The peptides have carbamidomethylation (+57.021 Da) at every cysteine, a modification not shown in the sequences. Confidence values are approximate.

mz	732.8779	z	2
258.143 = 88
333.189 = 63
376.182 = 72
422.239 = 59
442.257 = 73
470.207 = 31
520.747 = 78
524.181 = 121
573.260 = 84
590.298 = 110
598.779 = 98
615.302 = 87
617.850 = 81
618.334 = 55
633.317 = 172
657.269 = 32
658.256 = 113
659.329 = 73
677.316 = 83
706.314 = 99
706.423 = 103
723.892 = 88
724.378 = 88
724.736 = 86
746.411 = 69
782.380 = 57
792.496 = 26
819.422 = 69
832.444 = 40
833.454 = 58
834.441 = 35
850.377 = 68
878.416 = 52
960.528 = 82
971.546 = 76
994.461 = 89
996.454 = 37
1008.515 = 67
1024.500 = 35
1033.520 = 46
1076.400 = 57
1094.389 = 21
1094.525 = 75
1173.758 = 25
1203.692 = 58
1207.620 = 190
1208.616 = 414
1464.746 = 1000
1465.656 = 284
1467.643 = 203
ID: GSLLDFLK[hydroxyisobutyryl]EGDGK [65%]; alternatively GSLLDFLKEGDGK[hydroxyisobutyryl] [10%]
Interpreted peaks, taking the likeliest candidate:
258.143 = 88 b3
333.189 = 63 unknown
376.182 = 72 y4
422.239 = 59 unknown
442.257 = 73 unknown
470.207 = 31 unknown
520.747 = 78 unknown
524.181 = 121 unknown
573.260 = 84 unknown
590.298 = 110 unknown
598.779 = 98 unknown
615.302 = 87 b6-H2O
617.850 = 81 unknown
618.334 = 55 unknown
633.317 = 172 b6
657.269 = 32 unknown
658.256 = 113 unknown
659.329 = 73 unknown
677.316 = 83 unknown
706.314 = 99 unknown
706.423 = 103 unknown
723.892 = 88 unknown
724.378 = 88 prec-NH3^2+
724.736 = 86 unknown
746.411 = 69 b7
782.380 = 57 unknown
792.496 = 26 unknown
819.422 = 69 unknown
832.444 = 40 y7
833.454 = 58 unknown
834.441 = 35 unknown
850.377 = 68 unknown
878.416 = 52 unknown
960.528 = 82 b8
971.546 = 76 unknown
994.461 = 89 unknown
996.454 = 37 unknown
1008.515 = 67 unknown
1024.500 = 35 unknown
1033.520 = 46 unknown
1076.400 = 57 unknown
1094.389 = 21 unknown
1094.525 = 75 y9
1173.758 = 25 unknown
1203.692 = 58 unknown
1207.620 = 190 y10
1208.616 = 414 unknown
1464.746 = 1000 prec
1465.656 = 284 unknown
1467.643 = 203 unknown

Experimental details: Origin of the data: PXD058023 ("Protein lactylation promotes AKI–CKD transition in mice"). The sample originates from Mus musculus. Sample conditions: material: kidney. Peptides were produced with trypsin as the protease. Spectrometer: timsTOF Pro. The software merged each recognised isotope cluster into one peak at charge 1.